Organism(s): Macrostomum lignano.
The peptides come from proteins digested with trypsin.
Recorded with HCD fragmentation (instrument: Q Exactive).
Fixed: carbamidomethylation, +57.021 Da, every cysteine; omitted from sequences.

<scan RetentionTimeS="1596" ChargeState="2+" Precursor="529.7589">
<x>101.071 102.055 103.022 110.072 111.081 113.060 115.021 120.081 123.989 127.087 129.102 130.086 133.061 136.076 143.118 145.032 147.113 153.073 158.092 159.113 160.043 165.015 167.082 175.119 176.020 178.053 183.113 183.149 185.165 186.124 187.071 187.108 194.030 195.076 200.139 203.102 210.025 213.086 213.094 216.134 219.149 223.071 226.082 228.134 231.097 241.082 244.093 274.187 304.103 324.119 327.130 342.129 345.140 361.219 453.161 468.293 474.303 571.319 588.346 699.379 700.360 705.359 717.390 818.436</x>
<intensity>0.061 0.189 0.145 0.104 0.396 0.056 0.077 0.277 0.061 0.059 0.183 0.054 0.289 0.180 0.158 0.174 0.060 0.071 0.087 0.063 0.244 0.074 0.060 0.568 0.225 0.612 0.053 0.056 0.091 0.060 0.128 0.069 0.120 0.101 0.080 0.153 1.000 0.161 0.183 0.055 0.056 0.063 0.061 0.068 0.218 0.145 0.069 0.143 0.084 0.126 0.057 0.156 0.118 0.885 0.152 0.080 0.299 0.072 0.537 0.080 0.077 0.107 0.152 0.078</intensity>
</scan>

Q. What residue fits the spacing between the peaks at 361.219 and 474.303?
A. Difference 113.084, in line with leucine or isoleucine (L/I) (residue mass 113.084).

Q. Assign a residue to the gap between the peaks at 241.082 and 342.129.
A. A difference of 101.047 is observed; it matches threonine (T), residue mass 101.048.

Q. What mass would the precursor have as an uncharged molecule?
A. Applying (m/z − 1.00728) × 2 yields 1057.503 Da.

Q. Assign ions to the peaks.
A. 101.071 Q immonium, 102.055 E immonium, 158.092 y1-NH3, 175.119 y1, 213.086 a2, 223.071 b2-H2O, 241.082 b2, 274.187 y2, 324.119 b3-H2O, 327.130 TEN-H2O internal, 342.129 b3, 345.140 TEN internal, 361.219 y3, 453.161 b4-H2O, 474.303 y4, 571.319 y5-NH3, 588.346 y5, 699.379 y6-H2O, 700.360 y6-NH3, 717.390 y6, 818.436 y7

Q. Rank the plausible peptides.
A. [-17.0265]-QETENISVR (prob. 0.99)